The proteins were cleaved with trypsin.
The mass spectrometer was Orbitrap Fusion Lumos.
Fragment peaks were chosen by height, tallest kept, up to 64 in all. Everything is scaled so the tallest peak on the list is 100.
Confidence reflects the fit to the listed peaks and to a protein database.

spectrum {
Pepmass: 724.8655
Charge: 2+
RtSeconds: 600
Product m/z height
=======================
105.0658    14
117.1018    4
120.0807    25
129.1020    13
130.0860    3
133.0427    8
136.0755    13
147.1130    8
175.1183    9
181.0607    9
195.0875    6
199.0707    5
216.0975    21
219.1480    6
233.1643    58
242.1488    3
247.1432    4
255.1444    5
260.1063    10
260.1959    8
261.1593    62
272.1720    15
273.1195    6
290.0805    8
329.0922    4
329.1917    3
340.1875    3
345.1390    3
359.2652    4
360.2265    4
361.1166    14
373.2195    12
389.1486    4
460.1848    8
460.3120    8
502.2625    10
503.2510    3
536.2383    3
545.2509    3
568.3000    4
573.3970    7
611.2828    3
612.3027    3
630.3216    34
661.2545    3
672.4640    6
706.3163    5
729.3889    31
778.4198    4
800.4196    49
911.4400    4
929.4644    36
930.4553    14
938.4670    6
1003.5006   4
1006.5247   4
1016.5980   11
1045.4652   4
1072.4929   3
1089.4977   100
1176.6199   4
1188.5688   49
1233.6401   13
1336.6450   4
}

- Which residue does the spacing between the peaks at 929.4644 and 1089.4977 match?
  The spacing of 160.0333 matches cysteine (C) with carbamidomethylation, whose residue mass is 160.0306.

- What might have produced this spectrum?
  1) LFVC[Carbamidomethyl]EAVQETPR (very strong, 99%)

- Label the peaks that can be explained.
  175.12 -> y1 | 272.17 -> y2 | 373.22 -> y3 | 502.26 -> y4 | 630.32 -> y5 | 729.39 -> y6 | 800.42 -> y7 | 929.46 -> y8 | 1089.50 -> y9 | 545.25 -> y9 2+ | 1188.57 -> y10 | 261.16 -> b2 | 360.23 -> b3 | 255.14 -> y2-NH3 | 612.30 -> y5-H2O | 536.24 -> y9-H2O 2+ | 233.16 -> a2 | 219.15 -> int FV-CO | 247.14 -> int FV | 260.11 -> int VC[Carbamidomethyl] | 290.08 -> int C[Carbamidomethyl]E | 361.12 -> int C[Carbamidomethyl]EA | 389.15 -> int VC[Carbamidomethyl]E | 460.18 -> int VC[Carbamidomethyl]EA | 120.08 -> imm. F | 133.04 -> imm. C(cam)

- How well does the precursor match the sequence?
  m/z calculated: 724.8638. Resulting error: +2.4 ppm.